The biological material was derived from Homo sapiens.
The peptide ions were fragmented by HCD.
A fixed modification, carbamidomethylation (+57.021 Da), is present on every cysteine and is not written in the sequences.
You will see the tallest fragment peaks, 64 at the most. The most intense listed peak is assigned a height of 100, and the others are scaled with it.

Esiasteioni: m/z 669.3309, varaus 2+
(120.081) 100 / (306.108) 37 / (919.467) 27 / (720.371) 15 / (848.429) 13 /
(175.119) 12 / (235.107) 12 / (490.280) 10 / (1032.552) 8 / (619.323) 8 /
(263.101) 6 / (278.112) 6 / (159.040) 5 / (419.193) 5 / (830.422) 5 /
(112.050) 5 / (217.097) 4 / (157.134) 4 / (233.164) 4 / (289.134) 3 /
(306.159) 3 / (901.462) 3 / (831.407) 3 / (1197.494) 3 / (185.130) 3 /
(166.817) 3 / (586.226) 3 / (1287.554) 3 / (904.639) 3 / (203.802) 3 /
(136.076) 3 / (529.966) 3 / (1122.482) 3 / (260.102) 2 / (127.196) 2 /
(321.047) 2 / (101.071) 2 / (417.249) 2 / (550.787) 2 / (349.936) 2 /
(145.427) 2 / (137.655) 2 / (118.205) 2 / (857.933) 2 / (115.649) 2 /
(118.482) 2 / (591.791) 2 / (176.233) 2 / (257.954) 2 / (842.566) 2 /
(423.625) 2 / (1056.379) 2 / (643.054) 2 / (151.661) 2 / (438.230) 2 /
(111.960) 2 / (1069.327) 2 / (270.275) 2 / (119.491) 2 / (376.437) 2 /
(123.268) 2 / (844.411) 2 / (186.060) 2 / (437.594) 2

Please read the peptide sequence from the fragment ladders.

With a charge of 2+, the precursor at m/z 669.3309 amounts to 1336.647 Da as a neutral molecule.

The y series is read from the C-terminus and starts from water plus a proton (19.018):
y1 175.119: +156.101 = R
y2 306.159: +131.040 = M
y4 490.280: +184.121 = possibly A + L/I (order not shown)
y5 619.323: +129.043 = E
y6 720.371: +101.048 = T
y7 848.429: +128.058 = Q
y8 919.467: +71.038 = A
y9 1032.552: +113.085 = L/I
Delta (MH+ - last y): 305.10 = residues not identified by this step

b series, N-terminal residue first, counted from a proton (1.007):
b1 159.040: +158.033 = N(+0.98) with the terminal +43.01
b2 306.108: +147.068 = F
b3 419.193: +113.085 = L/I

The steps fix [Carbamyl]-N[Deamidated]FLAQTE[gap 184.121]MR, where a mass stands for residues that they leave open. L = Leu or Ile.

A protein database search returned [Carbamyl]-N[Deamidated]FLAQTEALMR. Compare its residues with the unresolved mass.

AL weighs 184.121, for the gap of 184.121.
The whole peptide comes to 1336.645 Da, against 1336.647 measured.

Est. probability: 99%
Matched peaks: 175.119 -> y1+ +R, 306.159 -> y2+ +M, 490.280 -> y4+ +AL, 619.323 -> y5+ +E, 720.371 -> y6+ +T, 848.429 -> y7+ +Q, 919.467 -> y8+ +A, 1032.552 -> y9+ +L, 159.040 -> b1+ +[Carbamyl]-N[Deamidated], 306.108 -> b2+ +F, 419.193 -> b3+ +L, 289.134 -> y2-NH3+, 830.422 -> y7-H2O+, 831.407 -> y7-NH3+, 901.462 -> y8-H2O+, 278.112 -> a2+, 157.134 -> internal LA-CO, 185.130 -> internal LA, 101.071 -> Q immonium, 120.081 -> F immonium